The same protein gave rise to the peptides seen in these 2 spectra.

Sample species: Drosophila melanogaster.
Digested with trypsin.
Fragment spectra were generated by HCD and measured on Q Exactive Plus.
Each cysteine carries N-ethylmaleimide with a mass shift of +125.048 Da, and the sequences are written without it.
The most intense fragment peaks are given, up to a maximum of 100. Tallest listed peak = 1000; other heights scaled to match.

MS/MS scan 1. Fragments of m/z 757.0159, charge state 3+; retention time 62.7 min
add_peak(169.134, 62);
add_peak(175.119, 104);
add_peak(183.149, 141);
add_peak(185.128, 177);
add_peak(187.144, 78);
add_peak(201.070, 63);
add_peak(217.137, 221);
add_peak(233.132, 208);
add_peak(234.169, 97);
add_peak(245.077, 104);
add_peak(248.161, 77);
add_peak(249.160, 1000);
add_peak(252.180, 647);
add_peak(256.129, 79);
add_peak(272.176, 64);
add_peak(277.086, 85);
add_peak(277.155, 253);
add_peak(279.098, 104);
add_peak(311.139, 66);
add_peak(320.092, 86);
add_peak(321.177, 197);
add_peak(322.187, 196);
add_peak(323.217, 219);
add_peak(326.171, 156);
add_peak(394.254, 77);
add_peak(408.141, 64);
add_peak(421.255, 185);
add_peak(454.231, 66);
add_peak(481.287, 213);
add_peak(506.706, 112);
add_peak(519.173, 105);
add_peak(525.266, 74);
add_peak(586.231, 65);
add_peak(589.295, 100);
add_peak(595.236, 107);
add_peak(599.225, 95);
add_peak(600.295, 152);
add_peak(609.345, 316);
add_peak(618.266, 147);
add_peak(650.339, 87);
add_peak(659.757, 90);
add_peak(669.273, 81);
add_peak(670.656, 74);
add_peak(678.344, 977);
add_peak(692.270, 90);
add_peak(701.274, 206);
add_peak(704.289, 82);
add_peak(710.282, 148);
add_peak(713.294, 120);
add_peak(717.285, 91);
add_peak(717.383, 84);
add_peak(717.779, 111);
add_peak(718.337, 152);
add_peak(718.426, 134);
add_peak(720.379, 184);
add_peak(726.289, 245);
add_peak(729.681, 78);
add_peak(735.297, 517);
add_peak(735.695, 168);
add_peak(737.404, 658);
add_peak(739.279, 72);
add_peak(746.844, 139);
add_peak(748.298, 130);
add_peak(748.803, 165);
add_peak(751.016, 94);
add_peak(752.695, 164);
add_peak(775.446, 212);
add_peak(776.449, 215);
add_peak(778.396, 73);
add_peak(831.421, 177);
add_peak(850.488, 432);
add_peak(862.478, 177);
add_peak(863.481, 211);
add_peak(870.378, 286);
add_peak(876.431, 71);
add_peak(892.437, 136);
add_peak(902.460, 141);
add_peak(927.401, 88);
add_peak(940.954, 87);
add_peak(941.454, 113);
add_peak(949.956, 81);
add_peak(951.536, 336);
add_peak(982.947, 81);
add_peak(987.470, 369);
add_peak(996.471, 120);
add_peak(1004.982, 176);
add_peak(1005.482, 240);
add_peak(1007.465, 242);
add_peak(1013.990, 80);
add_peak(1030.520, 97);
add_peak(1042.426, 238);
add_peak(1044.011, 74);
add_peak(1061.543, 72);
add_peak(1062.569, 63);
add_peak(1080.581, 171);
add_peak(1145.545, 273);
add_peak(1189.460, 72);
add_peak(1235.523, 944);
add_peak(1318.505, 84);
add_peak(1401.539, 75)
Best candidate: GSDMAHSALGDM[Oxidation]ETIQQSAAPK[Label:13C(6)15N(2)]
Confidence in the match: 99%
Peak annotations: y2-H2O (234.17), y2 (252.18), internal GDM[Oxidation] (320.09), y3 (323.22), y4 (394.25), y5 (481.29), b12-H2O^2 (586.23), b12^2 (595.24), b6 (599.23), y6 (609.35), b13^2 (659.76), y19^3 (670.66), b14-H2O^2 (701.27), b14^2 (710.28), y7-NH3 (720.38), y7 (737.40), b8-H2O (739.28), precursor-H2O^3 (751.02), y8 (850.49), b9 (870.38), b10 (927.40), y9 (951.54), y19-H2O^2 (996.47), y19^2 (1005.48), b11 (1042.43), y10-H2O (1062.57), y10 (1080.58), b12 (1189.46), b13 (1318.51), b14-H2O (1401.54)

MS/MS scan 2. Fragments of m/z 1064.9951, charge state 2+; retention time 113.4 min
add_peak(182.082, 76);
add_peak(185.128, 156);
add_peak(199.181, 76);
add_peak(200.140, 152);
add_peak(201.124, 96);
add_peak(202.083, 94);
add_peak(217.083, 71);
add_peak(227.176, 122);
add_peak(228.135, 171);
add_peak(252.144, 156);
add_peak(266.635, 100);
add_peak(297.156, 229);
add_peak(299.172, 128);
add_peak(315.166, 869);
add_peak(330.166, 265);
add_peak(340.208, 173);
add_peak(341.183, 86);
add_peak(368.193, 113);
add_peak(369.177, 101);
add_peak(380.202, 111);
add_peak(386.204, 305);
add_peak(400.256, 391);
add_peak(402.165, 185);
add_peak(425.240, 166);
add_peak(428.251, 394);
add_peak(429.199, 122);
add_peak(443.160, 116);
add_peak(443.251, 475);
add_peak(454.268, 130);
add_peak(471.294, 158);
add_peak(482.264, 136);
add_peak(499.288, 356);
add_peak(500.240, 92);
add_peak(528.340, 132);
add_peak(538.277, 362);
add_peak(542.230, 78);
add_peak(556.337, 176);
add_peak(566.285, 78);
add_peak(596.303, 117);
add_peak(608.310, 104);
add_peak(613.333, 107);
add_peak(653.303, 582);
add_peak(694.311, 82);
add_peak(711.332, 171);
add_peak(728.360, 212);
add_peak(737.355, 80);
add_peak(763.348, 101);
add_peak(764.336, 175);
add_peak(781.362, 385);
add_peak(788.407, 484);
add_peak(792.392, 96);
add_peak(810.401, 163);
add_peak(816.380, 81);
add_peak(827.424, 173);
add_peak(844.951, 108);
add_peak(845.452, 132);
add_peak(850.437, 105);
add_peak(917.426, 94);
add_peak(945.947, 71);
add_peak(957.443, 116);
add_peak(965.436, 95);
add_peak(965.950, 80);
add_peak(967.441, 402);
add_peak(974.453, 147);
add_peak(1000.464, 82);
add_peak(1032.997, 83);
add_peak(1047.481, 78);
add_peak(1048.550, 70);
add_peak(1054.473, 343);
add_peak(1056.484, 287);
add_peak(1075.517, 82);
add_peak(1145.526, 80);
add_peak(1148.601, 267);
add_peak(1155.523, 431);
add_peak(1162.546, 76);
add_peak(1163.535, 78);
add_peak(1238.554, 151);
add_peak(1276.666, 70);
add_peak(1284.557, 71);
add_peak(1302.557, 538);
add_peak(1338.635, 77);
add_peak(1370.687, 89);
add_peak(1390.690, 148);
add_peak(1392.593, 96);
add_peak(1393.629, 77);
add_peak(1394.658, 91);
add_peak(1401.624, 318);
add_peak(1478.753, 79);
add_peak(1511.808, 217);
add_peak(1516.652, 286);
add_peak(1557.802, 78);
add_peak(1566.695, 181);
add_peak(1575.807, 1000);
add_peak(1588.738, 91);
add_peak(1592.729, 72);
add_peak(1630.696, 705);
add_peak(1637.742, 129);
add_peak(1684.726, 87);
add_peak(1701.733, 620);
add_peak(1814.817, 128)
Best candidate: LSNLANDVM[Oxidation]TSWQDK[Label:13C(6)15N(2)]YGY
Confidence in the match: 99%
Peak annotations: y1 (182.08), internal LA (185.13), internal NL-CO (200.14), b2 (201.12), internal SN (202.08), internal NL (228.14), internal DK[Label:13C(6)15N(2)] (252.14), b3-H2O (297.16), internal NLA (299.17), b3 (315.17), internal QDK[Label:13C(6)15N(2)] (380.20), internal SNLA (386.20), a4 (400.26), y3 (402.17), b4 (428.25), a5 (471.29), b5-NH3 (482.26), b5 (499.29), y4 (538.28), internal WQDK[Label:13C(6)15N(2)] (566.29), b6-NH3 (596.30), b6 (613.33), y5 (653.30), b7-NH3 (711.33), b7 (728.36), y6-H2O (763.35), y6-NH3 (764.34), y6 (781.36), b8-NH3 (810.40), b8 (827.42), b16^2 (945.95), b9-NH3 (957.44), b17-NH3^2 (965.95), y7 (967.44), precursor-CH4SO^2 (1033.00), y8 (1054.47), precursor-NH3^2 (1056.48), b10 (1075.52), b11-NH3 (1145.53), y9 (1155.52), b11 (1162.55), y10-CH4SO (1238.55), y10-H2O (1284.56), y10 (1302.56), y11 (1401.62), y12 (1516.65), y13-CH4SO (1566.70), y13 (1630.70), y14-CH4SO (1637.74), y14 (1701.73), y15 (1814.82)

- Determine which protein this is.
  ADP-ribosylation factor GTPase activating protein 3, isoform H (ArfGAP3, A8JNX0).

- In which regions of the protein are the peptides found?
  GSDMAHSALGDMETIQQSAAPK (320-341), LSNLANDVMTSWQDKYGY (536-553).

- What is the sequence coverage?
  Residue count: 40 covered of 553 total (7%).